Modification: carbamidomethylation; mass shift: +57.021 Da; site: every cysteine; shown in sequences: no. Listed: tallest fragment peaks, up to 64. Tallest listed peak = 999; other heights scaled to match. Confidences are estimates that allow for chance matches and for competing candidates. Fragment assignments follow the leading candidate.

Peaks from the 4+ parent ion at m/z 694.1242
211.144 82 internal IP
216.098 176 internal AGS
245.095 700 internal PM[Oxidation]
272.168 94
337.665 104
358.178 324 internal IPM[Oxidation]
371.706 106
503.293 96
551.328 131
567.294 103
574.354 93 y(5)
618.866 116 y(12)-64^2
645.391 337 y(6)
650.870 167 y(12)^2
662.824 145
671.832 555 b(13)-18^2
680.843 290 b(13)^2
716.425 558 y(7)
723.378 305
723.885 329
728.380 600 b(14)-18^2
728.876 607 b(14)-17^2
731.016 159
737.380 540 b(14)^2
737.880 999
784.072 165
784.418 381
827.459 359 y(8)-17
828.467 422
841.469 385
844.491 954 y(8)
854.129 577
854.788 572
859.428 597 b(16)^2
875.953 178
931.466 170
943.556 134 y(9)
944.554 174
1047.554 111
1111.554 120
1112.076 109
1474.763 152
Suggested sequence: KAVAWLHDHAGSSIPM[Oxidation]LVQAANSLLK
Reliability: highly likely
Modifications: oxidation on M16
Calculated mass: 2772.4745 Da
Error: -2.5 ppm
Explained intensity: 54%
Bond coverage: 8 of 25
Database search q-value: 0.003
Protein match: von Willebrand factor A domain-containing protein 5A (Vwa5a, Q99KC8)
Organism: Mus musculus
Precursor neutral mass: 2772.468 Da
Order not fixed by the main ion series: K1-S13, P15-M16, N22-K26

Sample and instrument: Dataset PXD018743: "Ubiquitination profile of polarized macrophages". The sample was taken from Mus musculus. Urea lysis, DTT reduction, iodoacetamide alkylation, trypsin digestion, C18 desalting, K-ε-GG antibody enrichment (PTMScan); nanoLC on 30 cm C18 column, Q Exactive Plus data-dependent top 10, positive mode. Sample details: material: macrophages; treatment: interleukin-4; extract: K-ε-GG ubiquitin remnant peptide enrichment. Digest: trypsin. Fragmentation | HCD.